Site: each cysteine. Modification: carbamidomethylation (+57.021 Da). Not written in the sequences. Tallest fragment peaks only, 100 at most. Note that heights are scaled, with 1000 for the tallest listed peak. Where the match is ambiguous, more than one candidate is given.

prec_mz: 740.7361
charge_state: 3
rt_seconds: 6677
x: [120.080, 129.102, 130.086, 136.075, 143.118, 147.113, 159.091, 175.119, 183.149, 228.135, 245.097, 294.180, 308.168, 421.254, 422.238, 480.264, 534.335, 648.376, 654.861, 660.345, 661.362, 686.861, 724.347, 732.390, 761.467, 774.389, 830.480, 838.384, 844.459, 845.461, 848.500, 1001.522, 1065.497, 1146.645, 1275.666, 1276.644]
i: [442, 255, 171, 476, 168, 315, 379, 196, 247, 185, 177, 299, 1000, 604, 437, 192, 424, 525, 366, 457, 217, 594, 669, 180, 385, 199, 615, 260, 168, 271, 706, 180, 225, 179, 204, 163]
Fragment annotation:
147.11,y1
294.18,y2
480.26,y3
724.35,y5
838.38,y6
1065.50,y8
1275.67,y10
686.86,y11 2+
308.17,b3
421.25,b4
534.34,b5
648.38,b6
761.47,b7
848.50,b8
129.10,y1-H2O
130.09,y1-NH3
660.35,y5-CH4SO
774.39,y6-CH4SO
1001.52,y8-CH4SO
654.86,y11-CH4SO 2+
830.48,b8-H2O
143.12,a2
228.14,internal LN
245.10,internal PM[+15.9949]
422.24,internal PPLN
120.08,F immonium
159.09,W immonium
Peptide: VAHILNLSPPLNLNPM[+15.9949]WFK
Conf.: very strong
Could also be: none found
Mods: oxidation on M16; Calculated monoisotopic mass: 2219.1925 Da; Error: -2.7 ppm; Backbone bonds with an ion: 13 of 18; Order not shown by the fragments: V1-H3, P10-L11, N12-L13, P15-M16

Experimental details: This one is from Rattus norvegicus. The enzyme used for digestion was trypsin. The mass spectrometer was Q Exactive.